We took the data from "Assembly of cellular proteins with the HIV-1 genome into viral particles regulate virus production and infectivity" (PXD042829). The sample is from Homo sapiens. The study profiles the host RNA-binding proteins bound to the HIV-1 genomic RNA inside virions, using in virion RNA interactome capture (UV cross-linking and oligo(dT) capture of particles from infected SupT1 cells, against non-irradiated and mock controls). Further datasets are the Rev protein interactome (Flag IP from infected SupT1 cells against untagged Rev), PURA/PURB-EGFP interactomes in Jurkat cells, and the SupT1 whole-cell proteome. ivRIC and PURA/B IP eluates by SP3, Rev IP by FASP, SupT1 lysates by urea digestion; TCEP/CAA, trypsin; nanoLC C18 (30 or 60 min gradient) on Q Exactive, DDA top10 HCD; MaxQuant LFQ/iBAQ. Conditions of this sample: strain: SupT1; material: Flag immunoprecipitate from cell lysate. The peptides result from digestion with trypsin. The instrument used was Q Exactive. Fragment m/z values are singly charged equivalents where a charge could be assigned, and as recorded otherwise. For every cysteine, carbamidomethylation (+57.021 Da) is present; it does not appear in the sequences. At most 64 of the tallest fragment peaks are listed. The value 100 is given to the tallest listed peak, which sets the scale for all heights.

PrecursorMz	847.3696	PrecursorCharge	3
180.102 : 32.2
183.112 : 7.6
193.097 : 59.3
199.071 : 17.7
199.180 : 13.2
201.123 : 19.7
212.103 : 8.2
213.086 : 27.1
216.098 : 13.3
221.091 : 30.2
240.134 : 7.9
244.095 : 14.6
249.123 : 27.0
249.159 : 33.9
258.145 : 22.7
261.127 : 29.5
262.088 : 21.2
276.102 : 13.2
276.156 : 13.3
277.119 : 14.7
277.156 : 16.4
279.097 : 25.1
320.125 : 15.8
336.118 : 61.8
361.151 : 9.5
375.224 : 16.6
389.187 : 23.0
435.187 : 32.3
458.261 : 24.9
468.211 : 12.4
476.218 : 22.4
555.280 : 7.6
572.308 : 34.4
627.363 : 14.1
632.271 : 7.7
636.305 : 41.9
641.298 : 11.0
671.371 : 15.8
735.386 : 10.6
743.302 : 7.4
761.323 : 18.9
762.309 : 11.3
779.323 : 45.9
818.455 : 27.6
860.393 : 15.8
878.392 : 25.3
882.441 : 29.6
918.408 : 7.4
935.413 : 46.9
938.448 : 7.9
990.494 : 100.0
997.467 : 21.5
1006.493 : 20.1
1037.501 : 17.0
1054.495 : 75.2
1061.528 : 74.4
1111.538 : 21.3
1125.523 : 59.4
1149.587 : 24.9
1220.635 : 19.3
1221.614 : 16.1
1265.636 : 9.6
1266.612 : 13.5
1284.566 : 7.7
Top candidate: IM(+15.99)QSSSEVGYDAMAGDFVNM(+15.99)VEK (secure, 99%)
Modified residues: oxidation on M2 and oxidation on M20 | Elemental formula: C106H166N26O40S3 | Monoisotopic mass: 2539.0917 Da | Explained intensity: 58% | Backbone bonds with an ion: 13 of 22 | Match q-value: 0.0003 | Source protein: 60 kDa heat shock protein, mitochondrial (HSPD1, P10809) | Species: Homo sapiens | Precursor neutral mass: 2539.087 Da | Order not shown by the fragments: I1-M2, S5-E7, Y10-M13, F17-V18, N19-M20, E22-K23
Peaks accounted for:
  244.095 int. AGD
  258.145 y2-H2O
  261.127 b2
  276.156 y2
  320.125 int. GDF
  336.118 int. GYD
  375.224 y3
  389.187 b3
  435.187 int. VGYD
  458.261 y4-CH4SO
  476.218 b4
  572.308 y5-CH4SO
  632.271 b6-H2O
  636.305 y5
  671.371 y6-CH4SO
  761.323 b7-H2O
  762.309 b7-NH3
  779.323 b7
  860.393 b8-H2O
  878.392 b8
  882.441 y7
  935.413 b9
  990.494 y9-CH4SO
  997.467 y8
  1054.495 y9
  1061.528 y10-CH4SO
  1125.523 y10